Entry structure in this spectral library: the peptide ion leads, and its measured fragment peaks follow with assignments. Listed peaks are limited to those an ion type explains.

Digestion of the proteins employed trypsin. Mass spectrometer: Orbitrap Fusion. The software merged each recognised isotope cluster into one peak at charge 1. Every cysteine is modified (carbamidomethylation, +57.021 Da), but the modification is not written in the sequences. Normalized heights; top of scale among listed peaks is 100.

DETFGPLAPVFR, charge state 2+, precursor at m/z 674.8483
[856.503,100] [y8],
[245.076,51] [b2],
[120.081,40] [imm. F],
[328.115,39] [b3-18],
[799.485,37] [y7],
[518.309,35] [y4],
[217.082,22] [a2],
[1003.570,20] [y9],
[589.350,18] [y5],
[175.119,16] [y1],
[346.124,15] [b3]
Assignment confidence: 99%

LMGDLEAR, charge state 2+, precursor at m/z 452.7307
[660.328,100] [y6],
[175.119,72] [y1],
[217.137,55] [a2],
[246.154,29] [y2],
[488.281,29] [y4],
[158.093,24] [y1-17],
[112.087,17] [imm. R-17],
[791.373,17] [y7],
[104.053,12] [imm. M]
Assignment confidence: 99%